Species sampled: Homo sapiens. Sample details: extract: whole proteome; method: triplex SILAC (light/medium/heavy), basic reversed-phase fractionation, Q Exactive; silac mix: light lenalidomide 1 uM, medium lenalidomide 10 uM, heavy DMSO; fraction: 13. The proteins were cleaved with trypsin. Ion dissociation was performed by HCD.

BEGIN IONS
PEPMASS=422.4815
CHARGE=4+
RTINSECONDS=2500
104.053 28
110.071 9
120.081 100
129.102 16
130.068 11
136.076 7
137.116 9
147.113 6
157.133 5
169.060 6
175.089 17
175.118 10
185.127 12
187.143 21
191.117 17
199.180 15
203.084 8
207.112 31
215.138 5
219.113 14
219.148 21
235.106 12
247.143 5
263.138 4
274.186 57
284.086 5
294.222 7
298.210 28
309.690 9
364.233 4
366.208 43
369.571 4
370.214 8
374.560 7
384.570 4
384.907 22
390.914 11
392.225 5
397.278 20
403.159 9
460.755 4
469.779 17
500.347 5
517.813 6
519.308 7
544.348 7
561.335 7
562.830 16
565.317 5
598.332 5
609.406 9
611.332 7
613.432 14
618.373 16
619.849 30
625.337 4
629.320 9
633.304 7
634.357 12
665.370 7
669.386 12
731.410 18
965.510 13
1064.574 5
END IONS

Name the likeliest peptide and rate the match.
MAFVNSVAKPPRDVR
ID confidence: 99%

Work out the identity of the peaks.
{"104.05": "immonium M", "120.08": "immonium F", "175.09": "a2", "175.12": "y1", "203.08": "b2", "247.14": "y6+++", "274.19": "y2", "370.21": "y6++", "469.78": "y8++", "519.31": "y9++", "562.83": "y10++", "611.33": "y11-NH3++", "619.85": "y11++", "625.34": "y5-NH3", "669.39": "y12++"}

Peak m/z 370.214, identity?
For m/z 370.214, the assignment is y6++: the last 6 residues (PPRDVR), charge 2+.

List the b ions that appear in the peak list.
b2.

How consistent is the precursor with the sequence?
The expected m/z is 422.4832, making the error -3.9 ppm.

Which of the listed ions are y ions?
y1, y2, y6, y8, y9, y10, y11 and y12.